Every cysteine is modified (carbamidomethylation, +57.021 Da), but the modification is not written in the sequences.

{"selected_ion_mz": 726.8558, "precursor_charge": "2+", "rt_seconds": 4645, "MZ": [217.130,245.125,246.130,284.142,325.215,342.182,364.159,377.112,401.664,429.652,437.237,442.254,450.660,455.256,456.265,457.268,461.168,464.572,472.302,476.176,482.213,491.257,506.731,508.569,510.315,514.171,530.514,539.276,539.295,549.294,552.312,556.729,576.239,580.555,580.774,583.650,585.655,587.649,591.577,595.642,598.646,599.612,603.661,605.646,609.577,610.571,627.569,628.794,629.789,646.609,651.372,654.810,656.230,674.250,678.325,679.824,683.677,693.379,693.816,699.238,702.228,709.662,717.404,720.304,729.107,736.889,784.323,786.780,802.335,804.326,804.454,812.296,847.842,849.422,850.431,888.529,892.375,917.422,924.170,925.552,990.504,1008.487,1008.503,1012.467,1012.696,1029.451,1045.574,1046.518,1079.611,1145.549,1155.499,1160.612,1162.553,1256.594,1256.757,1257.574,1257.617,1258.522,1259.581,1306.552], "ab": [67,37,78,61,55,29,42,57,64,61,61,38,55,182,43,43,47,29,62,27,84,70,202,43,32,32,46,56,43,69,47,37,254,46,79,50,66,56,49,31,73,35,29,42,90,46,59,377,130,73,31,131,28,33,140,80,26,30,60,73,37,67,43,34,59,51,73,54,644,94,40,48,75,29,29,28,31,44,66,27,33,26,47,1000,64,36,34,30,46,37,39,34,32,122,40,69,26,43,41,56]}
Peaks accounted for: y(3) +GCK 364.159, y(5) +PD 576.239, y(7) +PE 802.335, y(7)^2 401.664, y(9) +PI 1012.467, y(9)^2 506.731, y(11) +PF 1256.594, y(11)^2 628.794, y(12)^2 +V 678.325, b(6) 651.372, y(4)-H2O 461.168, y(7)-H2O 784.323, int. PIPE 437.237, int. PFPIP 552.312, int. PEPDGC 656.230
ID: PVPFPIPEPDGCK
Posterior probability: 99%
PTMs: only the fixed ones
Molecular formula: C67H101N15O19S
Error: -10.2 ppm
Intensity explained: 42%
Backbone bonds with an ion: 6 of 12
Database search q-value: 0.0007
Precursor neutral mass: 1451.697 Da
Termini: one end was not made by the enzyme

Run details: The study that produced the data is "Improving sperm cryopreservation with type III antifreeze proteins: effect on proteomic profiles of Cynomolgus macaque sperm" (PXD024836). Conditions of this sample: organism: Macaca fascicularis; material: sperm. Peptides were generated by digestion with trypsin. Tandem mass spectra were obtained on timsTOF Pro.